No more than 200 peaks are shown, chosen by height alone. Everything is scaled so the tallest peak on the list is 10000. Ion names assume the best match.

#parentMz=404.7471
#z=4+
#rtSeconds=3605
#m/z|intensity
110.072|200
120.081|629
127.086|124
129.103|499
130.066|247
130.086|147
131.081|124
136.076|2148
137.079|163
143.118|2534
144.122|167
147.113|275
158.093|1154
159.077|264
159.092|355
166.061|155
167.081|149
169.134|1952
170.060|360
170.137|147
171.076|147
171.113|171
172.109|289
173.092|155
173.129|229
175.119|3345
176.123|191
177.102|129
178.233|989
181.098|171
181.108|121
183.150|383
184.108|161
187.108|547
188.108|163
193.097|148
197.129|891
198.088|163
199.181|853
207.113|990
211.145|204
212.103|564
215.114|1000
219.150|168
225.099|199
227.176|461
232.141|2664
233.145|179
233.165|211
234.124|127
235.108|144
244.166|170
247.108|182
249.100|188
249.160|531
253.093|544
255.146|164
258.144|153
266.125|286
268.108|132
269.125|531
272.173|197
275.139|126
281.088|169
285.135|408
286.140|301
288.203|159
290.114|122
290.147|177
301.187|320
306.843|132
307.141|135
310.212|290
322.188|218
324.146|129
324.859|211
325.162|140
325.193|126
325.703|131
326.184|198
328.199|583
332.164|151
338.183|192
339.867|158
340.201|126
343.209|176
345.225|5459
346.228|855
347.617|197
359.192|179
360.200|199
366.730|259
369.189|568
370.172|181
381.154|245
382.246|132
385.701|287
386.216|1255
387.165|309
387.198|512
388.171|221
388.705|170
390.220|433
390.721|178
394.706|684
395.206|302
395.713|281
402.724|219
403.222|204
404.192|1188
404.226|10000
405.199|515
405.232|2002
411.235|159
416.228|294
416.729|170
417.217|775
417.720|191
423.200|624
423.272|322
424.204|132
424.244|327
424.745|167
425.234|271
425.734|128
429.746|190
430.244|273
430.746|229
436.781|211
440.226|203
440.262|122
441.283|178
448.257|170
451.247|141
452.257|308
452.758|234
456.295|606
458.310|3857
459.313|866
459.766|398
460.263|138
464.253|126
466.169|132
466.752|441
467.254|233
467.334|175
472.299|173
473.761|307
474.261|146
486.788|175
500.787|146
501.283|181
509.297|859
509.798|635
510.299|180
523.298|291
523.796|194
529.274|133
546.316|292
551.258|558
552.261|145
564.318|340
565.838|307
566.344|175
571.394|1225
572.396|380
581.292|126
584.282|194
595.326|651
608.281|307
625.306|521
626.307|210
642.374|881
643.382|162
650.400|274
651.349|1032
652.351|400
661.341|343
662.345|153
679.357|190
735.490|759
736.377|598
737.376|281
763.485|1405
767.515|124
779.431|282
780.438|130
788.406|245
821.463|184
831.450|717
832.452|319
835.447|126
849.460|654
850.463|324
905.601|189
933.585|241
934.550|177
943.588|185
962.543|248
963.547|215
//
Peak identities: 175.119: y1+; 232.141: y2+; 345.225: y3+; 458.310: y4+; 571.394: y5+; 767.515: y7+; 171.113: b1+; 423.200: b3+; 212.103: b3++; 551.258: b4+; 608.281: b5+; 736.377: b6+; 849.460: b7+; 425.234: b7++; 473.761: b8++; 523.298: b9++; 158.093: y1-NH3+; 215.114: y2-NH3+; 328.199: y3-NH3+; 441.283: y4-NH3+; 831.450: b7-H2O+; 416.228: b7-H2O++; 143.118: a1+; 258.144: a2+; 821.463: a7+; 169.134: int PV-CO; 183.150: int LP-CO; 197.129: int PV; 199.181: int LL-CO; 211.145: int LP; 225.099: int DH-CO; 227.176: int LL; 253.093: int DH; 266.125: int HQ; 310.212: int LPV; 381.154: int DHQ; 110.072: immonium H; 144.122: a1+ isotope; 170.137: int PV-CO isotope; 176.123: y1+ isotope; 233.145: y2+ isotope; 346.228: y3+ isotope; 416.729: b7-H2O++ isotope; 424.204: b3+ isotope; 425.734: b7++ isotope; 459.313: y4+ isotope; 474.261: b8++ isotope; 523.796: b9++ isotope; 552.261: b4+ isotope; 572.396: y5+ isotope; 737.376: b6+ isotope; 832.452: b7-H2O+ isotope; 850.463: b7+ isotope
Top candidate: (+57.02)-IDHQGKLPVLLLGR
ID confidence: 55%
Other contenders: IDH(+57.02)QGKLPVLLLGR - 15%

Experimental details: The sample was sourced from Homo sapiens. Experimental condition: material: nucleus pulposus; treatment: ex vivo explant culture with heavy arginine and lysine in hypoxia (1% oxygen); time: 7 days; medium: arginine- and lysine-free alpha-MEM with 10% dialysed FBS, Arg6 and Lys4. Peptides were produced with trypsin as the protease. Mass spectrometer Orbitrap Fusion Lumos, fragmentation HCD.